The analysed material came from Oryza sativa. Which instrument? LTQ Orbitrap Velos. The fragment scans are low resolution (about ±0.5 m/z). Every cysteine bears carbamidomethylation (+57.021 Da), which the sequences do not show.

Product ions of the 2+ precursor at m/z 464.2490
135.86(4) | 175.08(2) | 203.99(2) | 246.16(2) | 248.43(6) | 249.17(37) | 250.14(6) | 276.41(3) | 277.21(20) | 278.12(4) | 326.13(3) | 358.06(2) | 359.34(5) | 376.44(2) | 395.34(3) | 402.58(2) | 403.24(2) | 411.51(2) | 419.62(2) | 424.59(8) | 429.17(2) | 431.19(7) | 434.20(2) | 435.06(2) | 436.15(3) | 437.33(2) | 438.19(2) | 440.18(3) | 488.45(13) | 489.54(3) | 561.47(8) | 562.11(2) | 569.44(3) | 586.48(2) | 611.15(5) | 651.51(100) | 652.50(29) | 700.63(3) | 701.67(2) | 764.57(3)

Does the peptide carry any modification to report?
Yes. What should be reported: acetylation on K7.

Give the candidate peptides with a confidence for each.
YIYELGK(ac)
Est. probability: 98%

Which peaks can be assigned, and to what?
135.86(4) [?] | 175.08(2) [?] | 203.99(2) [?] | 246.16(2) [?] | 248.43(6) [?] | 249.17(37) [a2+] | 250.14(6) [?] | 276.41(3) [?] | 277.21(20) [b2+] | 278.12(4) [?] | 326.13(3) [?] | 358.06(2) [?] | 359.34(5) [y3+] | 376.44(2) [?] | 395.34(3) [?] | 402.58(2) [?] | 403.24(2) [?] | 411.51(2) [?] | 419.62(2) [?] | 424.59(8) [?] | 429.17(2) [?] | 431.19(7) [?] | 434.20(2) [?] | 435.06(2) [?] | 436.15(3) [?] | 437.33(2) [?] | 438.19(2) [?] | 440.18(3) [b3+] | 488.45(13) [y4+] | 489.54(3) [y4+ M+1] | 561.47(8) [?] | 562.11(2) [?] | 569.44(3) [b4+] | 586.48(2) [?] | 611.15(5) [?] | 651.51(100) [y5+] | 652.50(29) [y5+ M+1] | 700.63(3) [?] | 701.67(2) [?] | 764.57(3) [y6+]

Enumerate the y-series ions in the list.
y3, y4, y5 and y6.

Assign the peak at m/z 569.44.
Peak m/z 569.44 -> b4+: the first 4 residues (YIYE), charge 1+.